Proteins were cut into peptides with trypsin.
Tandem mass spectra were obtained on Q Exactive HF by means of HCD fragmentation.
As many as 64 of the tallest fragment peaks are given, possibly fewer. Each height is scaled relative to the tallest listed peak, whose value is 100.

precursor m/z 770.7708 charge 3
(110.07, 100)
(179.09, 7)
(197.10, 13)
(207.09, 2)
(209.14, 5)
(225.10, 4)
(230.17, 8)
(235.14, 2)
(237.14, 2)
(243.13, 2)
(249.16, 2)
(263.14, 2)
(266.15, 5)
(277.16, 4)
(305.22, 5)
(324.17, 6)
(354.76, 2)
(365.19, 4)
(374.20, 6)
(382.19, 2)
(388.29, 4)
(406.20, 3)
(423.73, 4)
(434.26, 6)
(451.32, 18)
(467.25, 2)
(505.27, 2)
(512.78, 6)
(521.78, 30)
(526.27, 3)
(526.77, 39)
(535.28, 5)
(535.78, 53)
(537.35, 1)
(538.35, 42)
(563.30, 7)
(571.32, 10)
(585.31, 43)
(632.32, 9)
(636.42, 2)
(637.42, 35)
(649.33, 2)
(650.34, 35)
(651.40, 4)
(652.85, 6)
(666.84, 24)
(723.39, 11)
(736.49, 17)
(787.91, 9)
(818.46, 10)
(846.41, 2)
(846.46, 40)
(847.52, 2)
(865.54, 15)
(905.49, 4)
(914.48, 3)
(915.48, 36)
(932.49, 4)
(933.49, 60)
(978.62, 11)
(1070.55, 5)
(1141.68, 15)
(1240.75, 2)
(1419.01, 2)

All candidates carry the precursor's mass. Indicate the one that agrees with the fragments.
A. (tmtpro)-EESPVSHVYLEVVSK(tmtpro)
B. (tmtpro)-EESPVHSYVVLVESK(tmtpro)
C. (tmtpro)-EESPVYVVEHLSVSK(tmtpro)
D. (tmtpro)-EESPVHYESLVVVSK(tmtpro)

(tmtpro)-EESPVSHVYLEVVSK(tmtpro), choice A. The counts of b and y ions that match are 19 for A, 11 for B, 8 for C and 9 for D.

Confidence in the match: 99%
Peak labels: 110.07 -> H immonium; 197.10 -> int. SH-28; 207.09 -> int. SH-18; 209.14 -> int. HV-28; 225.10 -> int. SH; 235.14 -> int. VY-28; 237.14 -> int. HV; 243.13 -> int. LE; 249.16 -> int. YL-28; 263.14 -> int. VY; 277.16 -> int. YL; 305.22 -> tag ion; 324.17 -> int. VSH; 406.20 -> int. YLE; 434.26 -> b1; 451.32 -> y1; 505.27 -> int. VYLE; 526.77 -> b7-18^2; 535.78 -> b7^2; 538.35 -> y2; 563.30 -> b2; 585.31 -> b8^2; 632.32 -> b3-18; 637.42 -> y3; 650.34 -> b3; 666.84 -> b9^2; 723.39 -> b10^2; 736.49 -> y4; 787.91 -> b11^2; 818.46 -> a5; 846.46 -> b5; 847.52 -> y5-18; 865.54 -> y5; 905.49 -> a6; 915.48 -> b6-18; 933.49 -> b6; 978.62 -> y6; 1070.55 -> b7; 1141.68 -> y7; 1240.75 -> y8